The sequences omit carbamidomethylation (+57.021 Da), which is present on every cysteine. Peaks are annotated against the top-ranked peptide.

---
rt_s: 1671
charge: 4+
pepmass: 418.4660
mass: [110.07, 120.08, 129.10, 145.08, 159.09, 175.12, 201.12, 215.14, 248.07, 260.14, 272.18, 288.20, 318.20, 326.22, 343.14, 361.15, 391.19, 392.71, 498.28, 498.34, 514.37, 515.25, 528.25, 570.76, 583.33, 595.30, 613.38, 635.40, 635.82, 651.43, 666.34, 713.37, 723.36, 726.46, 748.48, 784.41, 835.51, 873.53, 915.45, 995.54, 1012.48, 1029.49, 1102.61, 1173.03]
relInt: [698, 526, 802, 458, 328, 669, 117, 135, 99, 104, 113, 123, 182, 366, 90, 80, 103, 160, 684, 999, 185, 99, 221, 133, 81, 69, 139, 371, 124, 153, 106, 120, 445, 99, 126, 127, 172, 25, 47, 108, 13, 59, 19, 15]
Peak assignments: 175.12 -> y1+ | 391.19 -> y3+ | 528.25 -> y4+ | 713.37 -> y6+ | 784.41 -> y7+ | 392.71 -> y7++ | 915.45 -> y8+ | 1029.49 -> y9+ | 515.25 -> y9++ | 635.82 -> y11++ | 215.14 -> b2+ | 570.76 -> y10-NH3++ | 110.07 -> imm(H) | 159.09 -> imm(W)
Top hit: LTWLQNMAGKHSER (confidence 99%)
Calculated mass: 1669.8359 Da
Precursor mass error: -0.6 ppm
Backbone bonds with an ion: 9 of 13
From protein: Dedicator of cytokinesis protein 7 (DOCK7, Q96N67)
Taxon: Homo sapiens

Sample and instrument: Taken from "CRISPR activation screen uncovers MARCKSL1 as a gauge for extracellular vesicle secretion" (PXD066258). Organism of origin: Homo sapiens. Protein cleavage by trypsin. Fragmentation was carried out by HCD.